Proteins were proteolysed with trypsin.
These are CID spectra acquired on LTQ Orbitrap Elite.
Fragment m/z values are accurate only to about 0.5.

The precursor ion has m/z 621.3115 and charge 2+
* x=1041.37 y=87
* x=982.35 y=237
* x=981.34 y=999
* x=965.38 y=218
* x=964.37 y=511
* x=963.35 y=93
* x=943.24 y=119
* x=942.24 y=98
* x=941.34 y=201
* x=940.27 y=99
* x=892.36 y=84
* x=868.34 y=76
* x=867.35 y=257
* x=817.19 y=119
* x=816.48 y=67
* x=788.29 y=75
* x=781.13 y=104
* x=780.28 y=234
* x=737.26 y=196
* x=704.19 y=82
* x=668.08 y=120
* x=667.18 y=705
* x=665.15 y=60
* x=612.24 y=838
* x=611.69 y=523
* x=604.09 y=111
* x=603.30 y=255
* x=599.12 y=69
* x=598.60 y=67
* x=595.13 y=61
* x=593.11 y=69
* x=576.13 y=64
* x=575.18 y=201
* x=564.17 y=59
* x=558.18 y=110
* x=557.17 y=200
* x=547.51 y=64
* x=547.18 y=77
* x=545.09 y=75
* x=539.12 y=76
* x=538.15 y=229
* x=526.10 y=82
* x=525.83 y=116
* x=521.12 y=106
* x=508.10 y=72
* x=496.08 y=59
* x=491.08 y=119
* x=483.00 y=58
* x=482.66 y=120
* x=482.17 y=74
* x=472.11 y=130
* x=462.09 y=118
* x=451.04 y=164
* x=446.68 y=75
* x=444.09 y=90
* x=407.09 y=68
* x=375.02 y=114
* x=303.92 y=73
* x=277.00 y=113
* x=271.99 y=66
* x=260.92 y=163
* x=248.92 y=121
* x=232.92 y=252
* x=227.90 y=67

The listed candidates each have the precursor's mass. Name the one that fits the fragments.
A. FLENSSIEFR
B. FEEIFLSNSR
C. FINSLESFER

C (FINSLESFER). Matches among the b and y ions: 6 for A, 5 for B and 14 for C.

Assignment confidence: 0.99
Assignments: y8 = 981.34 | precursor-H2O^2 = 612.24 | y5 = 667.18 | y8-NH3 = 964.37 | y7 = 867.35 | y8 isotope = 982.35 | y6 = 780.28 | y4 = 538.15 | y8-NH3 isotope = 965.38 | b5 = 575.18 | b5-H2O = 557.17 | y3 = 451.04 | b2 = 260.92 | y5 isotope = 668.08 | y8^2 = 491.08 | b4 = 462.09 | b3 = 375.02 | y4-NH3 = 521.12 | y6 isotope = 781.13 | y8-H2O = 963.35 | b4-H2O = 444.09 | b6 = 704.19 | a5 = 547.18 | y4 isotope = 539.12 | y7 isotope = 868.34 | y8-H2O^2 = 482.17 | y2 = 303.92 | b5 isotope = 576.13